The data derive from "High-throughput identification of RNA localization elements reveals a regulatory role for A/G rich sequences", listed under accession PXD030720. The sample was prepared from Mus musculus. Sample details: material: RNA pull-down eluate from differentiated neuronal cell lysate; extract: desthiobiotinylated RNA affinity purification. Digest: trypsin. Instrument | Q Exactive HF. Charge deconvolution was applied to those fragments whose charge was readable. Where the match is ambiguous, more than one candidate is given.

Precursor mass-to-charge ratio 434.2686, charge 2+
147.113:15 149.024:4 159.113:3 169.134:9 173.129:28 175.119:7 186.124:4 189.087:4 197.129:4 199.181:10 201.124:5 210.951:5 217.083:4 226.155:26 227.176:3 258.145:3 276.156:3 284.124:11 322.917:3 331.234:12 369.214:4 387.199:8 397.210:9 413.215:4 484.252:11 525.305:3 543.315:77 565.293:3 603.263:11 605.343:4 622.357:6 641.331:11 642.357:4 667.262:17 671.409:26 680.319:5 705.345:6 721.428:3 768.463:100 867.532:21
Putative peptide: VPKPDALK
Certainty: secure
Mods: none
Formula: C40H70N10O11
Calculated mass: 866.5226 Da
Precursor error: +0.1 ppm
Backbone bonds with an ion: 5 of 7
Order taken from the database: P4-D5, A6-L7
Fragment assignments: 768.463 y7, 543.315 y5, 671.409 y6, 226.155 internal-PK, 867.532 precursor, 147.113 y1, 331.234 y3, 284.124 internal-PDA, 397.210 internal-PDAL, 169.134 a2, 622.357 internal-PKPDAL, 197.129 b2, 525.305 y5-H2O, 721.428 b7